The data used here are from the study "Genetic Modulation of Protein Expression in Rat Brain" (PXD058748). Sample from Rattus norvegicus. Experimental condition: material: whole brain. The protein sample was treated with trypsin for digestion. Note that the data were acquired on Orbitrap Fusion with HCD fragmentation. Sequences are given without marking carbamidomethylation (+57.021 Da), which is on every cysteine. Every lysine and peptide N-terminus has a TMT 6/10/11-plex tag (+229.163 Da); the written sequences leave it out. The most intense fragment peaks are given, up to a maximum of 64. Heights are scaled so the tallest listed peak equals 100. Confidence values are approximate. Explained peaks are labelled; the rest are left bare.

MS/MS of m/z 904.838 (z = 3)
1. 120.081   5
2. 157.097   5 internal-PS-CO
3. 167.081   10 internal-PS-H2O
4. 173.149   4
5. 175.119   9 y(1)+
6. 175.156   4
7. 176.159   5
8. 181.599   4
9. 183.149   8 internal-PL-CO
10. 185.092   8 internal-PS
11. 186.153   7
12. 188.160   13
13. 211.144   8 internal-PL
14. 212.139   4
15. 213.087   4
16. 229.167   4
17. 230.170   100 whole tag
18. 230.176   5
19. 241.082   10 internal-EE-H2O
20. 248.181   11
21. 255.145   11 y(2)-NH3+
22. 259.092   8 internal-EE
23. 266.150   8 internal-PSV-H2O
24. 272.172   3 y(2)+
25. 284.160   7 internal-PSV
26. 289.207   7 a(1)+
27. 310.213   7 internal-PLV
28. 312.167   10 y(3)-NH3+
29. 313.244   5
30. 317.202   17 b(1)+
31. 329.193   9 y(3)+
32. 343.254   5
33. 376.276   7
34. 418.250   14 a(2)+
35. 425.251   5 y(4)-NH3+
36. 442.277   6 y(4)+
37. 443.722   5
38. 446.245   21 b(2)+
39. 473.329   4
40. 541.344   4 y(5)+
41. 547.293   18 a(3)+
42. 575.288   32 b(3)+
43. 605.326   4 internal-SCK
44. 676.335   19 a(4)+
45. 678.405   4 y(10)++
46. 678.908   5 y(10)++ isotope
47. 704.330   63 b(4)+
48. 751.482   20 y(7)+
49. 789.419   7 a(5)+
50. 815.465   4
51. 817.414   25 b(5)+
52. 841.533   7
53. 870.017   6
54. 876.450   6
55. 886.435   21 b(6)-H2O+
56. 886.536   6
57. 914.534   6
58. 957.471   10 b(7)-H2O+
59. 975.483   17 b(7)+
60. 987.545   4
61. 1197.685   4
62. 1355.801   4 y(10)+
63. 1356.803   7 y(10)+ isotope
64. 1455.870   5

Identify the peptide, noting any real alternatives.
SEEELSAPSVVSCKPLVLGPR, probability 0.99

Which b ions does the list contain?
b1, b2, b3, b4, b5 and b7.